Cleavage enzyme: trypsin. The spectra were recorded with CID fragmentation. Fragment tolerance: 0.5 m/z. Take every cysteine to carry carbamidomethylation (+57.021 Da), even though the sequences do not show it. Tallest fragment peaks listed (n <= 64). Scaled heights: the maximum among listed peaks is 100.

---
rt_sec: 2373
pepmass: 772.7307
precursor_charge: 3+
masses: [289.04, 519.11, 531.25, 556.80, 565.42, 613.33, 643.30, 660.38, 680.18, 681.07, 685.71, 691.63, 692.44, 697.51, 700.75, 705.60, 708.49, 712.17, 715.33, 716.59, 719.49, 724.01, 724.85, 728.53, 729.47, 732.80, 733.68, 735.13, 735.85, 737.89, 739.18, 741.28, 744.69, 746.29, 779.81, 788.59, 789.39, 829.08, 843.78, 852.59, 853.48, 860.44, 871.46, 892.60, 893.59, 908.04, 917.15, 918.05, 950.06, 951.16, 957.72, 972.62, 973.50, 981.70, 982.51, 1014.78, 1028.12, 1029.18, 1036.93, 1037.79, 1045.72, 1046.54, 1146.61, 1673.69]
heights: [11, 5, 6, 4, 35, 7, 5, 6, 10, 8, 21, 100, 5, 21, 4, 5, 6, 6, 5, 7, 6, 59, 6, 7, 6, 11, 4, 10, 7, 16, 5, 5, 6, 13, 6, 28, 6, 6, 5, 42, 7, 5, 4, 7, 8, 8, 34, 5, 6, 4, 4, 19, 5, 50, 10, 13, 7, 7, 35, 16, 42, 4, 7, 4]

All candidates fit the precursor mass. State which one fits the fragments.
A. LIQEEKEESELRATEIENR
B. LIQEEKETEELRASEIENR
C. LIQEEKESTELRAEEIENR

C, peptide LIQEEKESTELRAEEIENR.

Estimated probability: 99%
What each peak is:
- y2, 289.04
- y4, 531.25
- y9^2, 565.42
- b5, 613.33
- y5-NH3, 643.30
- y5, 660.38
- y11^2, 680.18
- y17^3, 697.51
- y12^2, 724.01
- y18^3, 735.13
- b6, 741.28
- y13^2, 788.59
- b14^2, 829.08
- y14^2, 852.59
- y7, 860.44
- b15^2, 893.59
- y15-H2O^2, 908.04
- y15^2, 917.15
- b16^2, 950.06
- y16-H2O^2, 972.62
- y16^2, 981.70
- b17^2, 1014.78
- y17^2, 1045.72